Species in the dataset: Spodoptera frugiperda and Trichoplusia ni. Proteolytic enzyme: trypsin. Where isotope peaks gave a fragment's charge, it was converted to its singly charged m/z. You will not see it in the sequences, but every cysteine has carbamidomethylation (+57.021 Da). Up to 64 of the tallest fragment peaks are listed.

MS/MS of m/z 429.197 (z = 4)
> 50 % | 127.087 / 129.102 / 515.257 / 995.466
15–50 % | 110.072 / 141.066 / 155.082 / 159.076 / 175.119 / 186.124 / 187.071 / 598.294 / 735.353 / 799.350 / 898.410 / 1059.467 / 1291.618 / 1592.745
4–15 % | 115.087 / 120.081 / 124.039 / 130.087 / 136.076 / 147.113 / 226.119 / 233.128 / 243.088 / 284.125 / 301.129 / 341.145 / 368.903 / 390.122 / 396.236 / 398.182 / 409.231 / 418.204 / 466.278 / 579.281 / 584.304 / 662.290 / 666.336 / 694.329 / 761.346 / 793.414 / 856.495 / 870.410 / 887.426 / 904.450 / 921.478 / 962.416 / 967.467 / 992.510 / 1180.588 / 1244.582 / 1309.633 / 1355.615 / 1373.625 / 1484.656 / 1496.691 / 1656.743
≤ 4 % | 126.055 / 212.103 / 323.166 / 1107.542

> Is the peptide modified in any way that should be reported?
Yes, the peptide bears oxidation on M11.

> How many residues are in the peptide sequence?
Length: 15 residues.

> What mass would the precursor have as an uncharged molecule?
1712.759 Da, which is the difference m/z − 1.00728 multiplied by 4.

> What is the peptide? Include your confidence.
  GPGEEGKPYHM(+15.99)PQDR	firm

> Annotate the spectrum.
110.072 [immonium H]; 127.087 [a2]; 136.076 [immonium Y]; 155.082 [b2]; 159.076 [internal-GE-CO]; 175.119 [y1]; 186.124 [internal-GK]; 187.071 [internal-GE]; 212.103 [b3]; 226.119 [internal-PQ]; 284.125 [internal-PGE]; 301.129 [internal-YH]; 341.145 [b4]; 398.182 [internal-PYH]; 418.204 [y3]; 515.257 [y4]; 598.294 [y5-CH4SO]; 662.290 [y5]; 735.353 [y6-CH4SO]; 799.350 [y6]; 898.410 [y7-CH4SO]; 962.416 [y7]; 995.466 [y8-CH4SO]; 1059.467 [y8]; 1180.588 [y10-CH4SO]; 1244.582 [y10]; 1309.633 [y11-CH4SO]; 1355.615 [y11-H2O]; 1373.625 [y11]; 1484.656 [y12-H2O]; 1592.745 [y14-CH4SO]; 1656.743 [y14]

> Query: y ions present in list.
y1, y3, y4, y5, y6, y7, y8, y10, y11 and y14.